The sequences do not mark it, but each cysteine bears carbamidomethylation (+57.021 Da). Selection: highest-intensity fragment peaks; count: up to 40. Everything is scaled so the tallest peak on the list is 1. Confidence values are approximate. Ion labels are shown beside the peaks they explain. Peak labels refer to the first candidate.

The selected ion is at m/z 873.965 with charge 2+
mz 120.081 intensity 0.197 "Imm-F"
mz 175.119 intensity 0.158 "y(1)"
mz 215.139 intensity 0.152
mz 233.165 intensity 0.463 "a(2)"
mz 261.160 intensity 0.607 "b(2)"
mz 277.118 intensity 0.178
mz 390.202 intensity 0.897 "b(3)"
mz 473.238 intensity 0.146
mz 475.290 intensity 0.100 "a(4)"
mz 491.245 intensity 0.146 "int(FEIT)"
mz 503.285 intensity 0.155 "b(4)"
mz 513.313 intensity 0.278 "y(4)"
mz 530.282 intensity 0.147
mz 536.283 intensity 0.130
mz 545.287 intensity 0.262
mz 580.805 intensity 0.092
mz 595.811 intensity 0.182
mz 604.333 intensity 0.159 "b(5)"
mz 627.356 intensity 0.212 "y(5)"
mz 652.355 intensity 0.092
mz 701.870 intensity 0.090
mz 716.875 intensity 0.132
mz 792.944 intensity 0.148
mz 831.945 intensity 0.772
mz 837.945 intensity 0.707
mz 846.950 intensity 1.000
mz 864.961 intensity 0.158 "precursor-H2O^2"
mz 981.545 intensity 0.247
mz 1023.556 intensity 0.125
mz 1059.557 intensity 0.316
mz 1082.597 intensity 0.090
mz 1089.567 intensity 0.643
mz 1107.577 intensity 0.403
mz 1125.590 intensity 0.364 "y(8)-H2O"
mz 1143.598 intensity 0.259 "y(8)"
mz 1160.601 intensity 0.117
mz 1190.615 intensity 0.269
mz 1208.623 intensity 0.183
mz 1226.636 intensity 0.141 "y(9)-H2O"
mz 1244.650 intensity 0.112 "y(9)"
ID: LFEITPEK(hex)NPQLR 90%
Mods: a hexose on K8
Formula: C78H127N19O26
Share of listed intensity explained: 40%
Precursor neutral mass: 1745.915 Da
Residues whose order the peaks leave open: L1-F2, P6-K8, P10-L12

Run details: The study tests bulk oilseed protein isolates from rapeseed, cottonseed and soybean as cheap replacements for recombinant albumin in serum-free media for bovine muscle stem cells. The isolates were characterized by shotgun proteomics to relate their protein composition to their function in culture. Experimental condition: organism: Glycine max; material: soybean protein isolate; extract: alkaline extraction, acid precipitation, soluble at pH 7.2, ultrafiltration 3 kDa. The peptides come from proteins digested with trypsin. Spectra were acquired by HCD fragmentation; the instrument was Orbitrap Exploris 480.